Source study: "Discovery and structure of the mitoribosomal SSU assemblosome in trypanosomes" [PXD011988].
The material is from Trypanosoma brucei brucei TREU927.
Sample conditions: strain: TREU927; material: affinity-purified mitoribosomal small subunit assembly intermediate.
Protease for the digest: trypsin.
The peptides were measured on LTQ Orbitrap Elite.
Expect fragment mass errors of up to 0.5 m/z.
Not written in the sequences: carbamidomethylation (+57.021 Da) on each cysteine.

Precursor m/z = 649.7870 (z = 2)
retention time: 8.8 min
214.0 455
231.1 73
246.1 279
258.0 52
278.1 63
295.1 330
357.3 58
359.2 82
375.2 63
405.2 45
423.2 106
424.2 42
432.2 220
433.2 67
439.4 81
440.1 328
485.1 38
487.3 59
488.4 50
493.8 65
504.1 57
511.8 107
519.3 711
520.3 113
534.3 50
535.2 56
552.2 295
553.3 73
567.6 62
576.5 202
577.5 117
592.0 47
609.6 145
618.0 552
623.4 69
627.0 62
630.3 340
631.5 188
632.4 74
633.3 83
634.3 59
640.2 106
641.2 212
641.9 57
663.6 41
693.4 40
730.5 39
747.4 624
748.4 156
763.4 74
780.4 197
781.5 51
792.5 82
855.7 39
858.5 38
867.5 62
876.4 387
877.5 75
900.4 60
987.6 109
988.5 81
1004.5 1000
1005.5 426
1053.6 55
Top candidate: FM[Oxidation]QEVESGEAR
Est. probability: 0.99
Other contenders: none found
Mods: oxidation on M2
Monoisotopic mass: 1297.5609 Da
Precursor mass error: -1.1 ppm
Bonds covered: 8 of 10
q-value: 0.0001
Taxon: Trypanosoma brucei
Observed mass: 1297.559 Da
Residues the ladder does not order: V5-E6, A10-R11
Ions assigned:
246.1: y2
278.1: b2-NH3
295.1: b2
357.3: y3-H2O
375.2: y3
405.2: b3-H2O
423.2: b3
424.2: b3 iso1
432.2: y4
433.2: y4 iso1
519.3: y5
520.3: y5 iso1
534.3: b4-H2O
535.2: b4-NH3
552.2: b4
553.3: b4 iso1
576.5: y10 2+
623.4: a5
633.3: b5-H2O
730.5: y7-NH3
747.4: y7
748.4: y7 iso1
763.4: b6-NH3
780.4: b6
781.5: b6 iso1
858.5: y8-H2O
876.4: y8
877.5: y8 iso1
987.6: y9-NH3
988.5: y9-NH3 iso1
1004.5: y9
1005.5: y9 iso1
1053.6: b9